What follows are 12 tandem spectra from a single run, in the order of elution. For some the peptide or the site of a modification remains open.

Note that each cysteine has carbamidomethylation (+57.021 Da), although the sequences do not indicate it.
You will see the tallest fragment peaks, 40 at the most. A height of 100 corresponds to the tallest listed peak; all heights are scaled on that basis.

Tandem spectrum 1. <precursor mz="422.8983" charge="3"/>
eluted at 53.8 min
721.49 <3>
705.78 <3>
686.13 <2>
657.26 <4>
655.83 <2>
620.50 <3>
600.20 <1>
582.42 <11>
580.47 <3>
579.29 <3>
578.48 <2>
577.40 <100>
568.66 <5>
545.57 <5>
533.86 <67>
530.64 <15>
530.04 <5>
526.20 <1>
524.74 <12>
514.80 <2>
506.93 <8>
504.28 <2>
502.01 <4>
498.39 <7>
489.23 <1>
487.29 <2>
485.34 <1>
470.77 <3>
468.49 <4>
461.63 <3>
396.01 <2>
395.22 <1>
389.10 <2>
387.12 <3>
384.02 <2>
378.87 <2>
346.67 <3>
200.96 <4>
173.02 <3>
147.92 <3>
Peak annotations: 147.92 y1+ +E; 498.39 y8++; 533.86 y9++ +A; 577.40 y10++ +S; 200.96 b2+ +IS; 502.01 b5+ +AMV; 524.74 y9-H2O++; 173.02 a2+
Call: ISAMVLTKM(+15.99)KE
Confidence: toss-up, 60%
Close rivals: ISAM(+15.99)VLTKMKE - toss-up, 40%
The peaks do not settle the modification site.
Measured neutral mass: 1265.673 Da

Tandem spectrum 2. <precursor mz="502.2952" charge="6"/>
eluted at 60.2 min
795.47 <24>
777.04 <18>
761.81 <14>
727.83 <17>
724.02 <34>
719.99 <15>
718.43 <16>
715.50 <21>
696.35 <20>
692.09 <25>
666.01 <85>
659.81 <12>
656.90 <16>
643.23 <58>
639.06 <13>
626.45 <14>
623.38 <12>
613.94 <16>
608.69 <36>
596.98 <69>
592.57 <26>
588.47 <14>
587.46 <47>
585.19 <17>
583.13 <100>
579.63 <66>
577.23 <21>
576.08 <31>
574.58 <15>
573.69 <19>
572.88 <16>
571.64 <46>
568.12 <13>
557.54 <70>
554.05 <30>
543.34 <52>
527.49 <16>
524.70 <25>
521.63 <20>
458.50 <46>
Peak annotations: 587.46 y5+; 715.50 y6+ +K; 724.02 y20+++; 626.45 b6+; 527.49 b10++; 719.99 b14++; 588.47 y5+ isotope
Call: VKNVGKTLVNRTAGLKNANDSLKGRILE
Confidence: very likely, 90%
Theoretical neutral mass: 3007.7255 Da
Share of listed intensity explained: 13%
Measured neutral mass: 3007.728 Da

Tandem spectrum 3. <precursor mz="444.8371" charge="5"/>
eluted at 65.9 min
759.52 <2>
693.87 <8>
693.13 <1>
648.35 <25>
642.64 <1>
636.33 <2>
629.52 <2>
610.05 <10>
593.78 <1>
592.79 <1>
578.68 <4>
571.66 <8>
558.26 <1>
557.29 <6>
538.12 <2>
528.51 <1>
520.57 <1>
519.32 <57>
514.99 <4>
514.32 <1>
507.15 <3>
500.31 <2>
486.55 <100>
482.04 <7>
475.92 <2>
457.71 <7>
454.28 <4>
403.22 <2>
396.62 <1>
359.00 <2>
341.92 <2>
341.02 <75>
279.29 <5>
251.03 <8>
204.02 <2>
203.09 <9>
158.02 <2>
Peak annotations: 403.22 y3+ +VRE; 500.31 y4+ +P; 557.29 y5+ +G; 648.35 y17+++; 759.52 b13-H2O++; 610.05 y16+++ or b5+; 558.26 y5+ isotope
Call: FMDDTSRSIIRNVKGPVRE
Confidence: very likely, 90%
Theoretical neutral mass: 2219.1481 Da
Share of listed intensity explained: 13%
Measured neutral mass: 2219.149 Da

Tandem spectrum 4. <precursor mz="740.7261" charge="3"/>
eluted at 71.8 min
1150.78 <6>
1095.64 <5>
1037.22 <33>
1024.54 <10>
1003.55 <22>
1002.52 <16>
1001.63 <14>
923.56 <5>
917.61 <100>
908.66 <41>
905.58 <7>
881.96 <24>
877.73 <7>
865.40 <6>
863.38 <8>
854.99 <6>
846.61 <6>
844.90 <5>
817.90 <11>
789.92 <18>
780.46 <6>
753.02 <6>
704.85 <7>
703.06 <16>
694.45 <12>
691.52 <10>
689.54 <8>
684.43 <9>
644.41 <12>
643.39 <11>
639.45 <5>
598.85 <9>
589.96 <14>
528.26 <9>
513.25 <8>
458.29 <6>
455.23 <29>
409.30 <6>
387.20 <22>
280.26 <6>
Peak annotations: 387.20 y4+; 458.29 y5+ +A; 643.39 y8+ +GGA; 1024.54 y13+; 1095.64 y14+ +A; 513.25 b5+; 528.26 b12++; 598.85 b14++ +AA; 789.92 b19++; 817.90 b20++ +G; 846.61 b21++ +G; 881.96 b22++ +A; 917.61 b23++ +A; 1001.63 b25++ +PA; 1037.22 b26++ +A; 694.45 b7-NH3+; 589.96 b14-H2O++; 780.46 b19-H2O++; 908.66 b23-H2O++
Call: KLATVPTGGAASAAPAAAAGGAAPAAE
Confidence: very likely, 90%
Theoretical neutral mass: 2219.1546 Da
Share of listed intensity explained: 64%
Measured neutral mass: 2219.156 Da

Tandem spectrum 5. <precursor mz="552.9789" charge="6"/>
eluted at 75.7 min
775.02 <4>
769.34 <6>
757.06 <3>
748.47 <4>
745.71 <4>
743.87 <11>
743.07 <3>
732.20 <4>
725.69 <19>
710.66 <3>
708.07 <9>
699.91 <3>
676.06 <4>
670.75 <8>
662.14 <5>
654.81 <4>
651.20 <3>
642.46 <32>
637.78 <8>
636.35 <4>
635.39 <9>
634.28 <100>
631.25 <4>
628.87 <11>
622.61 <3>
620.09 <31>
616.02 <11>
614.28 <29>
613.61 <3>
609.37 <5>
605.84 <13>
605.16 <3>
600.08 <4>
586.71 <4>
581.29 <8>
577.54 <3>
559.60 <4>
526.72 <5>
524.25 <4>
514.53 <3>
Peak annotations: 614.28 y6+; 748.47 b7+
Call: (-17.03)-QQPKAVILMSHLGRPNGARVAKYSLKPVAAE
Confidence: toss-up, 60%
Close rivals: none of these - toss-up, 40%
Measured neutral mass: 3311.830 Da

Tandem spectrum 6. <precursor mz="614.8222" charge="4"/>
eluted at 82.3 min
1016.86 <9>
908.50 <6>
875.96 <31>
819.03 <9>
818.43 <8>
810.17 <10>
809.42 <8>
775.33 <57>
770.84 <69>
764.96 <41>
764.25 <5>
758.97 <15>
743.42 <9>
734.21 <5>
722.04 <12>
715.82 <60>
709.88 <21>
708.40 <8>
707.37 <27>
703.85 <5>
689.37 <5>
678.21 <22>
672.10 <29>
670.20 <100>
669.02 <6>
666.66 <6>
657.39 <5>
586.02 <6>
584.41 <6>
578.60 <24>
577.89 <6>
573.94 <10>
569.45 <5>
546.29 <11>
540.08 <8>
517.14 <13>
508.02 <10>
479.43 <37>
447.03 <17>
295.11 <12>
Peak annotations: 295.11 y2+ +M(+15.99)E; 707.37 y6+; 908.50 y8+ +SN; 670.20 b11++; 447.03 b11+++; 479.43 b12+++ +P; 775.33 b13++ +I; 517.14 b13+++; 818.43 b14++ +S; 546.29 b14+++; 875.96 b15++ +N; 770.84 b20+++; 689.37 y6-H2O+; 809.42 b14-H2O++; 709.88 b12-NH3++ or b12-H2O++; 708.40 y6+ isotope
Call: MSKHVERPIIFPISNPTTLM(+15.99)E
Confidence: very likely, 90%
Theoretical neutral mass: 2455.2603 Da
Share of listed intensity explained: 57%
Measured neutral mass: 2455.260 Da

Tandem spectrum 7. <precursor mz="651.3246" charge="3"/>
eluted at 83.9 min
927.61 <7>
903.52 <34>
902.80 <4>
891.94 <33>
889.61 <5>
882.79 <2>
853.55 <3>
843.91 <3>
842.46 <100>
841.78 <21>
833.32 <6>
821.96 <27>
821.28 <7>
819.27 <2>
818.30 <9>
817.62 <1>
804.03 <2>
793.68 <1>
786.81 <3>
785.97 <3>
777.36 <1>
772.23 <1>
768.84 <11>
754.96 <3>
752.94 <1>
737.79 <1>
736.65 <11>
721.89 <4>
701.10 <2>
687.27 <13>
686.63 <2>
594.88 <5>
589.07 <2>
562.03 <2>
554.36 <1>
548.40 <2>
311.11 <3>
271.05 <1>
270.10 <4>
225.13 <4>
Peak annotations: 311.11 y2+ +YE; 841.78 y14++; 594.88 y15+++ +V; 270.10 b3+ +VAV; 785.97 b14++; 821.28 b15++ +A
Call: VAVPVTVHCDHLIEAYE
Confidence: very likely, 90%
Theoretical neutral mass: 1950.9509 Da
Share of listed intensity explained: 12%
Measured neutral mass: 1950.952 Da

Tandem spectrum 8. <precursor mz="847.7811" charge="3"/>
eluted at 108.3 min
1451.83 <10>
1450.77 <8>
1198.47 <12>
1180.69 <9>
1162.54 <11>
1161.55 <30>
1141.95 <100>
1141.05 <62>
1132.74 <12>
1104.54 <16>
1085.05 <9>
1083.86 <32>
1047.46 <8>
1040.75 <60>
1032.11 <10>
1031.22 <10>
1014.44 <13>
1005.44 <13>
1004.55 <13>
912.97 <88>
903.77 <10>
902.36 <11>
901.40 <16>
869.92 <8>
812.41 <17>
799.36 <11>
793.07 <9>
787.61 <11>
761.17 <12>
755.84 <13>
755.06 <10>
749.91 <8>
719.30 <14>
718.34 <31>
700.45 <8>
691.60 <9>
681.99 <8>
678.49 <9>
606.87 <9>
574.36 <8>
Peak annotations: 718.34 y7+; 1047.46 y10+ +KNS; 1104.54 y11+ +G; 1161.55 y12+ +G; 1141.95 y22++; 678.49 b6+; 1180.69 b10+; 812.41 b15++; 912.97 b17++ +NS; 1004.55 b19++ +PS; 1083.86 b21++ +AS; 1141.05 b22++ +D; 761.17 b22+++; 901.40 y9-H2O+; 903.77 b17-H2O++; 1031.22 b20-H2O++; 719.30 y7+ isotope; 902.36 y9-H2O+ isotope; 1162.54 y12+ isotope
Call: MKYLAAYLLLTVGGKNSPSASDIE
Confidence: near certain, 99%
Theoretical neutral mass: 2540.3196 Da
Share of listed intensity explained: 66%
Measured neutral mass: 2540.321 Da

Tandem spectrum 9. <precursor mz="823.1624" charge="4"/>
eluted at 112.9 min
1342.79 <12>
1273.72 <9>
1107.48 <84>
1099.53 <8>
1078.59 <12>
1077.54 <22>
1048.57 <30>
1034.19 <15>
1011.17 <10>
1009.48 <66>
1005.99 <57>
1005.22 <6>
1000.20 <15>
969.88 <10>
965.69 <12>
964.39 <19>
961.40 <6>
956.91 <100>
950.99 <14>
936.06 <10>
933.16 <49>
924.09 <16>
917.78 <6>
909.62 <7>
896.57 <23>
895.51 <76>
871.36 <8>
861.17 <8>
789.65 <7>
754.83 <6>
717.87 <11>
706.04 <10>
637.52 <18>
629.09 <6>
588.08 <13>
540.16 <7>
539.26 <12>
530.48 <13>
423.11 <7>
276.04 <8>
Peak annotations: 276.04 y2+ +QE; 423.11 y3+ +F; 1107.48 y22++; 964.39 b9+; 1077.54 b10+ +L; 539.26 b10++; 588.08 b11++ +P; 1273.72 b12+ +V; 637.52 b12++; 909.62 b17++; 895.51 b27+++; 933.16 b28+++ +L; 1005.99 b30+++ +AF; 1048.57 b31+++ +Q; 956.91 b29+++ or b18-H2O++; 1078.59 b10+ isotope
Call: NFGTKGPYVLPVPSFNVLNGGSHAGGDLAFQE
Confidence: very likely, 90%
Theoretical neutral mass: 3288.6204 Da
Share of listed intensity explained: 63%
Measured neutral mass: 3288.620 Da

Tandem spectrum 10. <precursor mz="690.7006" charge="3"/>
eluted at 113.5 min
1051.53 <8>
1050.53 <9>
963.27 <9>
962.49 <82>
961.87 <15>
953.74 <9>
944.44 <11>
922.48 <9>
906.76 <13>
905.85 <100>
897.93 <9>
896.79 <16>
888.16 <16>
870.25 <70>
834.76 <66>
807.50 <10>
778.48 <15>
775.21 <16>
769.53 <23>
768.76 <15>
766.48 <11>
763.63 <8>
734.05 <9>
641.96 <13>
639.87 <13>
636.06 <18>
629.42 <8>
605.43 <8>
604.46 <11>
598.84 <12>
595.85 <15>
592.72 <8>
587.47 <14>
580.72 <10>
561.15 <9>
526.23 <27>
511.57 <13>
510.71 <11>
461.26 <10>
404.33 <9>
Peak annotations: 587.47 y6+; 775.21 y8+ +ST; 1050.53 y11+ +TSS; 526.23 b5+; 807.50 b8+ +PAI; 404.33 b8++; 461.26 b9++ +N; 510.71 b10++ +V; 561.15 b11++ +T; 834.76 b17++; 870.25 b18++ +A; 905.85 b19++ +A; 962.49 b20++ +L; 595.85 b12-H2O++; 1051.53 y11+ isotope
Call: HGFAIPAINVTSSSTAIAALE
Confidence: near certain, 99%
Theoretical neutral mass: 2069.0793 Da
Share of listed intensity explained: 60%
Measured neutral mass: 2069.080 Da

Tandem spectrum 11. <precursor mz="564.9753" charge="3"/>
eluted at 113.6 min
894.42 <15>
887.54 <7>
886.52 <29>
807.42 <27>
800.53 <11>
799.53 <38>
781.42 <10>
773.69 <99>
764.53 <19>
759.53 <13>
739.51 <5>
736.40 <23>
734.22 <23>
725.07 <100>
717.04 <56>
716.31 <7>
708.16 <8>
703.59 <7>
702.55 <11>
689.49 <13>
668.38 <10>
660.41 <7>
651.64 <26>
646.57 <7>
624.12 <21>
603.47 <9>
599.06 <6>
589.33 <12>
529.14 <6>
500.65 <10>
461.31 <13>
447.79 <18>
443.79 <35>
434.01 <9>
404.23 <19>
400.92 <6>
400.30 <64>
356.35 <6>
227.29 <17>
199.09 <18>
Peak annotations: 603.47 y4+; 702.55 y5+ +V; 799.53 y6+ +P; 400.30 y6++; 886.52 y7+ +S; 443.79 y7++; 734.22 y12++; 227.29 b2+ +LL; 461.31 b4+ +AY; 589.33 b5+ +Q; 736.40 b6+ +F; 807.42 b7+ +A; 404.23 b7++; 894.42 b8+ +S; 447.79 b8++; 624.12 b11++ +PVR; 717.04 b12++ +W; 773.69 b13++ +I; 689.49 y11-H2O++; 725.07 y12-H2O++; 708.16 b12-H2O++; 764.53 b13-H2O++; 781.42 y6-H2O+ or y13-H2O++; 800.53 y6+ isotope; 887.54 y7+ isotope
Call: LLAYQFASPVRWIE
Confidence: near certain, 99%
Theoretical neutral mass: 1691.9035 Da
Share of listed intensity explained: 83%
Measured neutral mass: 1691.904 Da

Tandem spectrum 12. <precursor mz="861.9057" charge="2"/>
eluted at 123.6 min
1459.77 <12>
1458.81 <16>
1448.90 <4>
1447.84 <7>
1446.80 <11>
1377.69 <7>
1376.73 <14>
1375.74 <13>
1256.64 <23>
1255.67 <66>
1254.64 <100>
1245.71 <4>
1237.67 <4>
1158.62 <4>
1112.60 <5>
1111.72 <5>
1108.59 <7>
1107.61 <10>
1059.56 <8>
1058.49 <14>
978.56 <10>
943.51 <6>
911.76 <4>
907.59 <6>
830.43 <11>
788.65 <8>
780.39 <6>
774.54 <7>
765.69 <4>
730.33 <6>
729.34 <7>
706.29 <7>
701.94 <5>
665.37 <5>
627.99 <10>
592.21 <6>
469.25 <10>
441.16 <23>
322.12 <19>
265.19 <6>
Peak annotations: 592.21 y5+; 729.34 y6+ +H; 830.43 y7+ +T; 943.51 y8+ +L; 1058.49 y9+ +D; 1254.64 y11+ +PV; 627.99 y11++; 1458.81 y13+ +GF; 265.19 b2+ +TY; 322.12 b3+ +G; 469.25 b4+ +F; 665.37 b6+ +PV; 780.39 b7+ +D; 1375.74 b12+; 1446.80 b13+ +A; 788.65 b14++ +E; 441.16 a4+; 1059.56 y9+ isotope; 1255.67 y11+ isotope; 1447.84 b13+ isotope; 1459.77 y13+ isotope
Call: TYGFPVDLTHLMAEE
Confidence: near certain, 99%
Theoretical neutral mass: 1721.7971 Da
Share of listed intensity explained: 73%
Measured neutral mass: 1721.797 Da

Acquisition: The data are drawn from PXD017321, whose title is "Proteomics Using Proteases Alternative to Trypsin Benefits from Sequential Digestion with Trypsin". Sampled organism(s): Schizosaccharomyces pombe OY26. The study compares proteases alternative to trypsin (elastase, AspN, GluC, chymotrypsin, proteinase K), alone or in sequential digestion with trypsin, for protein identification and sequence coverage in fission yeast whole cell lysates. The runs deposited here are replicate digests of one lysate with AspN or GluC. Conditions of this sample: strain: oy26; material: whole cell lysate; extract: in-gel digest with GluC. The protein sample was treated with Glu-C for digestion. Note that the data were acquired on LTQ Orbitrap Elite with CID fragmentation. Fragments were measured at unit resolution, so match them within 0.5 m/z.